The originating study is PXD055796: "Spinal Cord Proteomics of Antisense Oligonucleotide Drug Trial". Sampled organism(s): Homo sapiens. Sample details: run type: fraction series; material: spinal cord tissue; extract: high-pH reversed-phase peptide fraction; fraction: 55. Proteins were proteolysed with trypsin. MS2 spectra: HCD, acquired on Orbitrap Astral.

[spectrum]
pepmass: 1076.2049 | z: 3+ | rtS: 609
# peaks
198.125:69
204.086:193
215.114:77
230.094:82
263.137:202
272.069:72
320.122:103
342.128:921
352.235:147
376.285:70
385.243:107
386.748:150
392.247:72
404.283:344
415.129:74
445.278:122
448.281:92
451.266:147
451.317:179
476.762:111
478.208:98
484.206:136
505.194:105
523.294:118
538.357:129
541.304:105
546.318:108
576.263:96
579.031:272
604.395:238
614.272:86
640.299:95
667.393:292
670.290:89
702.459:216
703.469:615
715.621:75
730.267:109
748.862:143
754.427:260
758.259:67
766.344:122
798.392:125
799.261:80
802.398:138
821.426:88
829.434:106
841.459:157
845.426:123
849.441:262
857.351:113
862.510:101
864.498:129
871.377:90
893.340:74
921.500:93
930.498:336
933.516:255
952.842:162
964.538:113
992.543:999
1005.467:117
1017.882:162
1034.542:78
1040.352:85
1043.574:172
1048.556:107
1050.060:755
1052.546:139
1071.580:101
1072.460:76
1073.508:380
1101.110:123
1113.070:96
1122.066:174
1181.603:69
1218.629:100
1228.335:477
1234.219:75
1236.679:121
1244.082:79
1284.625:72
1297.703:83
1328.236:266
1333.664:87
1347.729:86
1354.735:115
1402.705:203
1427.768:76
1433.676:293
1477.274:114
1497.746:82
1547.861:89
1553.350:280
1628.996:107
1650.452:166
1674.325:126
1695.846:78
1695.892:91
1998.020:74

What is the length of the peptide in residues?
23 residues long.

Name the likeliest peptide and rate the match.
[+304.2071]-VTVVC[+57.0215]EPEDYVVVSTEM[+15.9949]QSSESK[+304.2071]
P(correct): 99%
Other contenders: -

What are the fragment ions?
451.317	y1 +K[+304.2071]
538.357	y2 +S
667.393	y3 +E
754.427	y4 +S
841.459	y5 +S
1433.676	y10
404.283	b1 +[+304.2071]-V
604.395	b3 +TV
703.469	b4 +V
992.543	b6 +C[+57.0215]E
1218.629	b8 +PE
1333.664	b9 +D
1181.603	y8-64
1071.580	b7-18
376.285	a1
342.128	int(PED)
385.243	int(VVVS)
505.194	int(PEDY)

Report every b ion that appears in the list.
b1, b3, b4, b6, b8 and b9.

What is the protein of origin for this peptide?
Bifunctional purine biosynthesis protein ATIC (ATIC, P31939), residues 142 to 164.

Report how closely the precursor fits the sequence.
Compared with the calculated m/z (1076.2045), the error amounts to +0.3 ppm.

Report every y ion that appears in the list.
y1, y2, y3, y4, y5 and y10.